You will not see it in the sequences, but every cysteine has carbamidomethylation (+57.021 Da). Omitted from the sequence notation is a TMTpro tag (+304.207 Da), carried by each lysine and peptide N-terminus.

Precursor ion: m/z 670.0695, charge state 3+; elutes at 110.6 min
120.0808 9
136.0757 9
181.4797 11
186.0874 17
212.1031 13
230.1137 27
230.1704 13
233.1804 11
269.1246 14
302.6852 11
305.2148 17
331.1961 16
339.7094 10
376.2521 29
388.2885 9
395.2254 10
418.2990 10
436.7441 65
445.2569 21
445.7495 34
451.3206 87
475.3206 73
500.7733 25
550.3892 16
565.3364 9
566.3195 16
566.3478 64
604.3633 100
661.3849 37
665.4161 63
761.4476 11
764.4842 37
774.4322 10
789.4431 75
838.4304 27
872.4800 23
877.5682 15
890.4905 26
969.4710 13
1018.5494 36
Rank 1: AVEGQTQLLVVDK
Est. probability: 99%
Molecular formula: C77[13C]14H156N18[15N]4O27
Calculated monoisotopic mass: 2007.1861 Da
Explained intensity: 67%
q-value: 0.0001
Source protein: Na(+)/H(+) exchange regulatory cofactor NHE-RF2 (Nherf2, Q9JHL1)
Protein positions: 78-90
Taxon: Mus musculus
Matched peaks: b3 at 604.36 | y1 at 451.32 | b5 at 789.44 | b2 at 475.32 | y2 at 566.35 | y3 at 665.42 | b4 at 661.38 | y4 at 764.48 | b7 at 1018.55 | b1 at 376.25 | internal-QT at 230.11 | b6 at 890.49 | b6-H2O at 872.48 | tag ion at 305.21 | internal-GQ at 186.09 | y5 at 877.57 | internal-QT-H2O at 212.10 | a5 at 761.45

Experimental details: The study covers Homo sapiens and Mus musculus. Sample conditions: run type: fraction series; material: hippocampus; tmt channels: wild type and Crbn knockout mice (4 each); fraction: 7. Protease for the digest: trypsin. Spectra were acquired by HCD fragmentation; the instrument was Orbitrap Eclipse.